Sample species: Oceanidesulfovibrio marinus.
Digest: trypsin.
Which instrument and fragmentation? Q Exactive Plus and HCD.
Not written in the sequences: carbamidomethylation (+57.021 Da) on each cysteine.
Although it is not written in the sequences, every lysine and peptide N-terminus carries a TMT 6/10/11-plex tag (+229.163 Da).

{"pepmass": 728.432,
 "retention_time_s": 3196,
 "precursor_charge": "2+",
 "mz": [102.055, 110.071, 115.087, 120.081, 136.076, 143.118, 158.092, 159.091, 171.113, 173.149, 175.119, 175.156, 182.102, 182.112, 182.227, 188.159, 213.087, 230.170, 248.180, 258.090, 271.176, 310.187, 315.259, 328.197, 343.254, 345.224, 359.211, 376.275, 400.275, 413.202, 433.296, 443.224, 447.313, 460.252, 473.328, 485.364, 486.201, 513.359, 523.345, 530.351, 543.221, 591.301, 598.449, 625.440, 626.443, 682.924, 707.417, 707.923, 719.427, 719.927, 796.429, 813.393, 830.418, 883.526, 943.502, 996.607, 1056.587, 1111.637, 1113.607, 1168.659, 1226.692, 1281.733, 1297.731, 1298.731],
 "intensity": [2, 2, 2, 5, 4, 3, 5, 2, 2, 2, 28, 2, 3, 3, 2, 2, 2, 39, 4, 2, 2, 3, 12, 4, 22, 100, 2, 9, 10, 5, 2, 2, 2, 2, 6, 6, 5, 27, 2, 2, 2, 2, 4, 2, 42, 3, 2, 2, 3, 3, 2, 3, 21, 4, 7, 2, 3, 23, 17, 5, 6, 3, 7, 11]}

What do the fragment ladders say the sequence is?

The precursor is at m/z 728.432, its charge is 2+, and its neutral mass is 1454.849 Da.

y series, C-terminal end first, starting from the mass of water plus a proton (19.018):
y1 175.119: +156.101 = R
y3 345.224: +170.105 = tentatively A + V, or G + L/I, order unknown
y4 460.252: +115.028 = D
y 830.418: +370.166 = a stretch of undetermined residues
y 943.502: +113.084 = L/I
y 1056.587: +113.085 = L/I
y 1113.607: +57.020 = G
MH+ minus the last y ion: 342.25 = L/I with the terminal +229.16

b series, N-terminal residue first, counted from a proton (1.007):
b1 343.254: +342.247 = L/I with the terminal +229.16
b2 400.275: +57.021 = G
b3 513.359: +113.084 = L/I
b4 626.443: +113.084 = L/I
b6 883.526: +257.083 = tentatively C(+57.02) + P, or E + Q, order unknown
b7 996.607: +113.081 = L/I
b8 1111.637: +115.030 = D
b9 1168.659: +57.022 = G
b10 1281.733: +113.074 = L/I
From the final b ion to the whole peptide (MH+ minus water): 156.11 = R

These singly charged ions give only part of the sequence: LGLL<257.083>LDGLR. Any L could be I.

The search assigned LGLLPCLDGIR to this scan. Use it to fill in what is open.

257.083 Da is PC[Carbamidomethyl], whose residues add up to 257.083.
Peptide mass: 1454.848 Da (calculated).

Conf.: confident
Peaks accounted for:
143.118	internal GL-CO
158.092	y1-NH3
171.113	internal GL
175.119	y1
230.170	tag ion
258.090	internal PC
271.176	y2-NH3
315.259	a1
328.197	y3-NH3
343.254	b1
345.224	y3
400.275	b2
443.224	y4-NH3
460.252	y4
485.364	a3
486.201	internal PCLD
513.359	b3
543.221	internal PCLDG
598.449	a4
626.443	b4
719.427	parent-H2O(2+)
719.927	parent-H2O(2+)+i
813.393	y7-NH3
830.418	y7
883.526	b6
943.502	y8
996.607	b7
1056.587	y9
1111.637	b8
1113.607	y10
1168.659	b9
1281.733	b10